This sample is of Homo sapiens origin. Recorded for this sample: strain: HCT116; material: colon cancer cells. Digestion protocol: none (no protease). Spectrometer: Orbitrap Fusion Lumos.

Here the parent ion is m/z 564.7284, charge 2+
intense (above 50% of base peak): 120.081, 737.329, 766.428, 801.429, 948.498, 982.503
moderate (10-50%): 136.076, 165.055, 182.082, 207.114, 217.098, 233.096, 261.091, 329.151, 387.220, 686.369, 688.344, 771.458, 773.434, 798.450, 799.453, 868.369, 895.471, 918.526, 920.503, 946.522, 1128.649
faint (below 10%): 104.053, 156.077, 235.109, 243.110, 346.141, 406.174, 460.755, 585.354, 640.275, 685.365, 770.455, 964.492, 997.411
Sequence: MEMPSFYSH
Posterior probability: 0.99
Intensity explained: 31%; Cleavages seen: 7 of 8; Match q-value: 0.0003
Assignments: 156.077 is y(1)+; 243.110 is y(2)+; 406.174 is y(3)+; 640.275 is y(5)+; 737.329 is y(6)+; 868.369 is y(7)+; 997.411 is y(8)+; 261.091 is b(2)+; 233.096 is a(2)+; 104.053 is imm(M); 120.081 is imm(F); 136.076 is imm(Y)
Apparently also in the isolation window: FSEPRAIFY (2+, m/z 565.29): 182.082 is y(1)+; 235.109 is b(2)+; 329.151 is y(2)+; 688.344 is b(6)+; 766.428 is y(6)+; 801.429 is b(7)+; 895.471 is y(7)+; 948.498 is b(8)+; 982.503 is y(8)+